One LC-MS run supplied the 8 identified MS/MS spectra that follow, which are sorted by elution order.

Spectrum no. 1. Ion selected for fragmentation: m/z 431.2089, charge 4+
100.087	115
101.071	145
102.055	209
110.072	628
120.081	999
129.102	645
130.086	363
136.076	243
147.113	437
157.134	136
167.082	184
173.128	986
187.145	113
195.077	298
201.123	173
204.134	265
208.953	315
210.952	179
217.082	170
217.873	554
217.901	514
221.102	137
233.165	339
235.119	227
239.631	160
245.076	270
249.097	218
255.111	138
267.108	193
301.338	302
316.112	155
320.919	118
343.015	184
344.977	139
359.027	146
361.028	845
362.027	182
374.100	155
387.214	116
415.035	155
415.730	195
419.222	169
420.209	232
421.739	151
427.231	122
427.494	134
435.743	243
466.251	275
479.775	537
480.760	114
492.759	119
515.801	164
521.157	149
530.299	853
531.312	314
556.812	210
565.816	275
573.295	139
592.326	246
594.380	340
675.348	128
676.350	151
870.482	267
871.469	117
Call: EM(ox)DEAATAEERGRLK (prob. 90%)
PTMs: oxidation on M2; Mass error: +0.9 ppm; Explained intensity: 27%; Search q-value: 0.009; Source protein: Eukaryotic translation initiation factor 4 gamma 1 (Eif4g1, Q6NZJ6)
What each peak is:
100.087	115	?
101.071	145	?
102.055	209	a1
110.072	628	?
120.081	999	?
129.102	645	y1-H2O
130.086	363	y1-NH3
136.076	243	?
147.113	437	y1
157.134	136	?
167.082	184	?
173.128	986	?
187.145	113	?
195.077	298	?
201.123	173	?
204.134	265	?
208.953	315	?
210.952	179	?
217.082	170	?
217.873	554	?
217.901	514	?
221.102	137	?
233.165	339	?
235.119	227	?
239.631	160	?
245.076	270	?
249.097	218	?
255.111	138	?
267.108	193	?
301.338	302	?
316.112	155	internal DEA
320.919	118	?
343.015	184	?
344.977	139	?
359.027	146	?
361.028	845	?
362.027	182	?
374.100	155	b3-H2O
387.214	116	?
415.035	155	?
415.730	195	?
419.222	169	?
420.209	232	?
421.739	151	?
427.231	122	?
427.494	134	?
435.743	243	y7-NH3++
466.251	275	?
479.775	537	y8++
480.760	114	?
492.759	119	?
515.801	164	?
521.157	149	b4
530.299	853	y9++
531.312	314	?
556.812	210	y10-H2O++
565.816	275	y10++
573.295	139	?
592.326	246	y11-H2O++
594.380	340	?
675.348	128	?
676.350	151	?
870.482	267	y7-NH3
871.469	117	?

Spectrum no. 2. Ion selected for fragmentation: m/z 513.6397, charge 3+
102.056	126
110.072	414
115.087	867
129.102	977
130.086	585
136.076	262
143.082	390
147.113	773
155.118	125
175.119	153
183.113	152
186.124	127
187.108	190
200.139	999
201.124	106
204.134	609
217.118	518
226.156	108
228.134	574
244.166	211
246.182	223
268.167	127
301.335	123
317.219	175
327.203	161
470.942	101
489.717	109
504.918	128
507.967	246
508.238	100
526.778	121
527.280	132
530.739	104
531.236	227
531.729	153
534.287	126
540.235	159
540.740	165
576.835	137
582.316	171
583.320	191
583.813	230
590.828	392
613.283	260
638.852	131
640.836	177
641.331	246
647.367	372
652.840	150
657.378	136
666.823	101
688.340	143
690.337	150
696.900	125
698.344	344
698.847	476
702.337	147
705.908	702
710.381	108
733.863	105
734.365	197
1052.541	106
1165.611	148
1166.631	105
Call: KPEQGQRVSGILVK (prob. 90%)
PTMs: none; Mass error: +2.1 ppm; Explained intensity: 33%; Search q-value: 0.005; Source protein: Cleavage and polyadenylation specificity factor subunit 3 (Cpsf3, Q9QXK7)
What each peak is:
102.056	126	imm(E)
110.072	414	?
115.087	867	?
129.102	977	y1-H2O
130.086	585	y1-NH3
136.076	262	?
143.082	390	?
147.113	773	y1
155.118	125	?
175.119	153	?
183.113	152	?
186.124	127	?
187.108	190	?
200.139	999	?
201.124	106	?
204.134	609	?
217.118	518	?
226.156	108	b2
228.134	574	?
244.166	211	?
246.182	223	y2
268.167	127	?
301.335	123	?
317.219	175	?
327.203	161	a3
470.942	101	y13+++
489.717	109	?
504.918	128	?
507.967	246	precursor-NH3+++
508.238	100	?
526.778	121	?
527.280	132	?
530.739	104	?
531.236	227	?
531.729	153	?
534.287	126	b10++
540.235	159	?
540.740	165	?
576.835	137	?
582.316	171	b11-NH3++
583.320	191	?
583.813	230	?
590.828	392	b11++
613.283	260	?
638.852	131	b12-NH3++
640.836	177	?
641.331	246	?
647.367	372	b12++
652.840	150	?
657.378	136	y12++
666.823	101	?
688.340	143	?
690.337	150	?
696.900	125	b13++
698.344	344	?
698.847	476	?
702.337	147	?
705.908	702	y13++
710.381	108	?
733.863	105	?
734.365	197	?
1052.541	106	?
1165.611	148	?
1166.631	105	?

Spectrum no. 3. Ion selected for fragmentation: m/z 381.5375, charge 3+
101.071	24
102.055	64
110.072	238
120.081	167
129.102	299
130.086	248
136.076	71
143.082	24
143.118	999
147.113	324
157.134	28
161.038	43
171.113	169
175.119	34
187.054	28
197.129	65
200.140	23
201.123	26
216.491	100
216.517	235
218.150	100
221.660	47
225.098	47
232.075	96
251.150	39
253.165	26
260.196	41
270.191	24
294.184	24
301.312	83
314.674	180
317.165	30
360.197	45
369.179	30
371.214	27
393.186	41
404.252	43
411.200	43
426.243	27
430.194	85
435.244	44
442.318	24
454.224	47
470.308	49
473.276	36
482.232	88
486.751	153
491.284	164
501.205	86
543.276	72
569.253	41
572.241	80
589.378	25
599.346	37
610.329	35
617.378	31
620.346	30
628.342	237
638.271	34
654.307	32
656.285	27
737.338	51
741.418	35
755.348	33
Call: GLCGAIHSSVAK (prob. 99%)
PTMs: none; Mass error: -0.6 ppm; Explained intensity: 64%; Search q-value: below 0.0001; Source protein: ATP synthase F(1) complex subunit gamma, mitochondrial (Atp5f1c, Q91VR2)
What each peak is:
101.071	24	?
102.055	64	?
110.072	238	imm(H)
120.081	167	?
129.102	299	y1-H2O
130.086	248	y1-NH3
136.076	71	?
143.082	24	?
143.118	999	a2
147.113	324	y1
157.134	28	?
161.038	43	internal CG
171.113	169	b2
175.119	34	?
187.054	28	?
197.129	65	?
200.140	23	y2-H2O
201.123	26	y2-NH3
216.491	100	?
216.517	235	?
218.150	100	y2
221.660	47	?
225.098	47	internal HS
232.075	96	internal CGA
251.150	39	internal IH
253.165	26	?
260.196	41	?
270.191	24	?
294.184	24	?
301.312	83	?
314.674	180	y6++
317.165	30	?
360.197	45	?
369.179	30	?
371.214	27	y7++
393.186	41	?
404.252	43	y4
411.200	43	internal HSSV
426.243	27	y9-H2O++
430.194	85	?
435.244	44	y9++
442.318	24	?
454.224	47	b10-H2O++
470.308	49	?
473.276	36	y5-H2O
482.232	88	?
486.751	153	y10++
491.284	164	y5
501.205	86	?
543.276	72	?
569.253	41	?
572.241	80	?
589.378	25	?
599.346	37	?
610.329	35	y6-H2O
617.378	31	?
620.346	30	?
628.342	237	y6
638.271	34	?
654.307	32	?
656.285	27	?
737.338	51	?
741.418	35	y7
755.348	33	?

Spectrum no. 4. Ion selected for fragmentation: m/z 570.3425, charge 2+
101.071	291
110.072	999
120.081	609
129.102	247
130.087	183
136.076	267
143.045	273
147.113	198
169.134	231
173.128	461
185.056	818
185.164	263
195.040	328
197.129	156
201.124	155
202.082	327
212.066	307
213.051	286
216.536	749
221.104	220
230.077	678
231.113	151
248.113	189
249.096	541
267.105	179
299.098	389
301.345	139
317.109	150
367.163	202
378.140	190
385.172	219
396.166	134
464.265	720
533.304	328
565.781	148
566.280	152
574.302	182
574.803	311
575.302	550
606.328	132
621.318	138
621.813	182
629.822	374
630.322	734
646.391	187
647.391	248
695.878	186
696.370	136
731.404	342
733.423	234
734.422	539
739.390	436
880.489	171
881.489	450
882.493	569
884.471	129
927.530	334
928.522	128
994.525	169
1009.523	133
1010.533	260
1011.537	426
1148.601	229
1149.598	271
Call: VLPVELGREK (prob. 90%)
PTMs: none; Mass error: -0.5 ppm; Explained intensity: 11%; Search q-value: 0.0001; Source protein: Acyl-CoA (8-3)-desaturase (Fads1, Q920L1)
What each peak is:
101.071	291	?
110.072	999	?
120.081	609	?
129.102	247	y1-H2O
130.087	183	y1-NH3
136.076	267	?
143.045	273	?
147.113	198	y1
169.134	231	?
173.128	461	?
185.056	818	?
185.164	263	a2
195.040	328	?
197.129	156	?
201.124	155	?
202.082	327	?
212.066	307	?
213.051	286	?
216.536	749	?
221.104	220	?
230.077	678	?
231.113	151	?
248.113	189	?
249.096	541	?
267.105	179	?
299.098	389	?
301.345	139	?
317.109	150	?
367.163	202	?
378.140	190	?
385.172	219	?
396.166	134	?
464.265	720	y8++
533.304	328	?
565.781	148	?
566.280	152	?
574.302	182	?
574.803	311	?
575.302	550	?
606.328	132	?
621.318	138	?
621.813	182	?
629.822	374	?
630.322	734	?
646.391	187	?
647.391	248	?
695.878	186	?
696.370	136	?
731.404	342	y6
733.423	234	?
734.422	539	?
739.390	436	?
880.489	171	?
881.489	450	?
882.493	569	?
884.471	129	?
927.530	334	y8
928.522	128	?
994.525	169	?
1009.523	133	?
1010.533	260	?
1011.537	426	?
1148.601	229	?
1149.598	271	?

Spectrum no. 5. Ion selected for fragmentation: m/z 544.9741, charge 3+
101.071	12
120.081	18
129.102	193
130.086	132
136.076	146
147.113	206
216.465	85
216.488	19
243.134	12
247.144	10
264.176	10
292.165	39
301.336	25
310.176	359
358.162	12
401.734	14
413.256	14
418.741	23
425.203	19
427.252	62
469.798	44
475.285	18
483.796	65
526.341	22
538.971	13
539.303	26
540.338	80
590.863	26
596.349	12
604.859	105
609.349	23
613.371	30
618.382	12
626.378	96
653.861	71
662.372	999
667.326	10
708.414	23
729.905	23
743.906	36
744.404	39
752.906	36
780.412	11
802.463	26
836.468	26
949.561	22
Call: RLREAVQLLEDYK (prob. 99%)
PTMs: none; Mass error: +0.6 ppm; Explained intensity: 88%; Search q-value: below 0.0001; Source protein: Sideroflexin-5 (Sfxn5, Q925N0)
What each peak is:
101.071	12	imm(Q)
120.081	18	?
129.102	193	y1-H2O
130.086	132	y1-NH3
136.076	146	imm(Y)
147.113	206	y1
216.465	85	?
216.488	19	?
243.134	12	internal LE
247.144	10	?
264.176	10	?
292.165	39	y2-H2O
301.336	25	?
310.176	359	y2
358.162	12	internal LED
401.734	14	?
413.256	14	?
418.741	23	b7-NH3++
425.203	19	y3
427.252	62	b7++
469.798	44	?
475.285	18	b8-NH3++
483.796	65	b8++
526.341	22	?
538.971	13	precursor-H2O+++
539.303	26	precursor-NH3+++
540.338	80	b9++
590.863	26	?
596.349	12	b10-NH3++
604.859	105	b10++
609.349	23	b5-NH3
613.371	30	?
618.382	12	?
626.378	96	b5
653.861	71	b11-NH3++
662.372	999	b11++
667.326	10	y5
708.414	23	b6-NH3
729.905	23	y12-H2O++
743.906	36	b12++
744.404	39	b12++ M+1
752.906	36	?
780.412	11	y6
802.463	26	?
836.468	26	b7-NH3
949.561	22	b8-NH3

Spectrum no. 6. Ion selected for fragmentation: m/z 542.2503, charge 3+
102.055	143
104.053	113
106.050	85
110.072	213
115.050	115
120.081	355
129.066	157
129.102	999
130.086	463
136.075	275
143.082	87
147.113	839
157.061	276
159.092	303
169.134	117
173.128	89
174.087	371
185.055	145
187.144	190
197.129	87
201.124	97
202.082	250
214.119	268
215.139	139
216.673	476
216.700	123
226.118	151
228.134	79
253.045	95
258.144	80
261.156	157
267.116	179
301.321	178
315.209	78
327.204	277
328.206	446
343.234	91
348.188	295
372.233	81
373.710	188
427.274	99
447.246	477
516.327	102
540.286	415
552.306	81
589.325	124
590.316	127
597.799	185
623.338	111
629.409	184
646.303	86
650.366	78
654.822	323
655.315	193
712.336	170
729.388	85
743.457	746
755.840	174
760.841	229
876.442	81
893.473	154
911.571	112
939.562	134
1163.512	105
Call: NSDNDWFRLESNK (prob. 99%)
PTMs: none; Mass error: +0.8 ppm; Explained intensity: 46%; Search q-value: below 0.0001; Source protein: Ubiquitin-fold modifier-conjugating enzyme 1 (Ufc1, Q9CR09)
What each peak is:
102.055	143	imm(E)
104.053	113	?
106.050	85	?
110.072	213	?
115.050	115	?
120.081	355	imm(F)
129.066	157	?
129.102	999	y1-H2O
130.086	463	y1-NH3
136.075	275	?
143.082	87	?
147.113	839	y1
157.061	276	?
159.092	303	imm(W)
169.134	117	?
173.128	89	?
174.087	371	a2
185.055	145	b2-NH3
187.144	190	?
197.129	87	?
201.124	97	?
202.082	250	b2
214.119	268	?
215.139	139	?
216.673	476	?
216.700	123	?
226.118	151	?
228.134	79	?
253.045	95	?
258.144	80	?
261.156	157	y2
267.116	179	?
301.321	178	?
315.209	78	?
327.204	277	?
328.206	446	?
343.234	91	?
348.188	295	y3
372.233	81	?
373.710	188	y6++
427.274	99	?
447.246	477	y7++
516.327	102	?
540.286	415	y8++
552.306	81	?
589.325	124	?
590.316	127	y5
597.799	185	y9++
623.338	111	?
629.409	184	?
646.303	86	y10-NH3++
650.366	78	?
654.822	323	y10++
655.315	193	?
712.336	170	y11++
729.388	85	y6-NH3
743.457	746	?
755.840	174	?
760.841	229	?
876.442	81	?
893.473	154	?
911.571	112	?
939.562	134	?
1163.512	105	?

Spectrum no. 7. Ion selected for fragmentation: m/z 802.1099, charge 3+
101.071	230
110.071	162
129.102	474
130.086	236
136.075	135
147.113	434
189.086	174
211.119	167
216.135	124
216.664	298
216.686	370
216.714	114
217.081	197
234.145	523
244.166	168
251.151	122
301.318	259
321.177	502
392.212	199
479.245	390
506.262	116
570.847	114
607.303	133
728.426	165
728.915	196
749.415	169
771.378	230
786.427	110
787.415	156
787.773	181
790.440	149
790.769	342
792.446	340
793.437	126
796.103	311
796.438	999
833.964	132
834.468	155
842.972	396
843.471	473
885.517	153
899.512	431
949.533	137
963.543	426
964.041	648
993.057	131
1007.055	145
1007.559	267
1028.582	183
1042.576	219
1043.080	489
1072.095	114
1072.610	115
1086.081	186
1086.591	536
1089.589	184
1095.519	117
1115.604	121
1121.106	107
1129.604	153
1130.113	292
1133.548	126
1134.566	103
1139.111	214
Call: ARALLTTGSLRVSEQTLQSASSK (prob. 90%)
PTMs: none; Mass error: -0.1 ppm; Explained intensity: 64%; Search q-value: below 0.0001; Source protein: Synaptojanin-1 (Synj1, Q8CHC4)
What each peak is:
101.071	230	imm(Q)
110.071	162	?
129.102	474	y1-H2O
130.086	236	y1-NH3
136.075	135	?
147.113	434	y1
189.086	174	internal SE-CO
211.119	167	b2-NH3
216.135	124	y2-H2O
216.664	298	?
216.686	370	?
216.714	114	?
217.081	197	internal SE
234.145	523	y2
244.166	168	?
251.151	122	?
301.318	259	?
321.177	502	y3
392.212	199	y4
479.245	390	y5
506.262	116	?
570.847	114	b11++
607.303	133	y6
728.426	165	b14++
728.915	196	?
749.415	169	?
771.378	230	?
786.427	110	?
787.415	156	?
787.773	181	?
790.440	149	?
790.769	342	?
792.446	340	b15++
793.437	126	?
796.103	311	precursor-H2O+++
796.438	999	precursor-NH3+++
833.964	132	b16-H2O++
834.468	155	b16-NH3++
842.972	396	b16++
843.471	473	b16++ M+1
885.517	153	?
899.512	431	b17++
949.533	137	?
963.543	426	b18++
964.041	648	b18++ M+1
993.057	131	?
1007.055	145	b19++
1007.559	267	b19++ M+1
1028.582	183	?
1042.576	219	b20++
1043.080	489	b20++ M+1
1072.095	114	?
1072.610	115	?
1086.081	186	b21++
1086.591	536	?
1089.589	184	?
1095.519	117	?
1115.604	121	?
1121.106	107	b22-NH3++
1129.604	153	b22++
1130.113	292	b22++ M+1
1133.548	126	?
1134.566	103	?
1139.111	214	?

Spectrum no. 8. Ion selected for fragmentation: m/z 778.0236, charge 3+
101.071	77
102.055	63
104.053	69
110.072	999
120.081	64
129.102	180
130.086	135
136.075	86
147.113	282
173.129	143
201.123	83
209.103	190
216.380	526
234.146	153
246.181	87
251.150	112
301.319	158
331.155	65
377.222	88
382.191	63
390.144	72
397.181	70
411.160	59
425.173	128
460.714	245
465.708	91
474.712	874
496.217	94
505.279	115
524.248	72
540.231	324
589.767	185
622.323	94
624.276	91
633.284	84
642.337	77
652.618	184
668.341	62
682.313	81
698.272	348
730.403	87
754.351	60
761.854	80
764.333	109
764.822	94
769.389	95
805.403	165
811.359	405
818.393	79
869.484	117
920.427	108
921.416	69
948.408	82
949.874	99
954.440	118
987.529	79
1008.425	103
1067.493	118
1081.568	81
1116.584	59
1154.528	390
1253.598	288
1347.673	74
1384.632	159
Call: ASEHASDIHMVSFDYHQMVK (prob. 99%)
PTMs: none; Mass error: +3.3 ppm; Explained intensity: 72%; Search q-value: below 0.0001; Source protein: Synaptojanin-1 (Synj1, Q8CHC4)
What each peak is:
101.071	77	imm(Q)
102.055	63	imm(E)
104.053	69	imm(M)
110.072	999	imm(H)
120.081	64	imm(F)
129.102	180	y1-H2O
130.086	135	y1-NH3
136.075	86	imm(Y)
147.113	282	y1
173.129	143	?
201.123	83	?
209.103	190	internal HA
216.380	526	?
234.146	153	?
246.181	87	y2
251.150	112	internal IH
301.319	158	?
331.155	65	?
377.222	88	y3
382.191	63	internal IHM
390.144	72	?
397.181	70	b8-H2O++
411.160	59	internal HASD
425.173	128	b4
460.714	245	y7++
465.708	91	b9-H2O++
474.712	874	b9++
496.217	94	b5
505.279	115	y4
524.248	72	?
540.231	324	b10++
589.767	185	b11++
622.323	94	?
624.276	91	b12-H2O++
633.284	84	b12++
642.337	77	y5
652.618	184	?
668.341	62	?
682.313	81	y17+++
698.272	348	b7
730.403	87	?
754.351	60	?
761.854	80	?
764.333	109	b14++
764.822	94	?
769.389	95	?
805.403	165	y6
811.359	405	b8
818.393	79	?
869.484	117	?
920.427	108	y7
921.416	69	?
948.408	82	b9
949.874	99	?
954.440	118	y16++
987.529	79	?
1008.425	103	?
1067.493	118	y8
1081.568	81	?
1116.584	59	?
1154.528	390	y9
1253.598	288	y10
1347.673	74	?
1384.632	159	y11

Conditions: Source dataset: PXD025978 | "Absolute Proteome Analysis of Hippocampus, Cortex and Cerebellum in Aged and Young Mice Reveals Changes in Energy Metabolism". The origin of the sample is Mus musculus. The sample: strain: C57BL/10J; extract: SDS lysate, MED FASP LysC and trypsin digest. Digestion: trypsin. Acquisition: HCD on Q Exactive HF.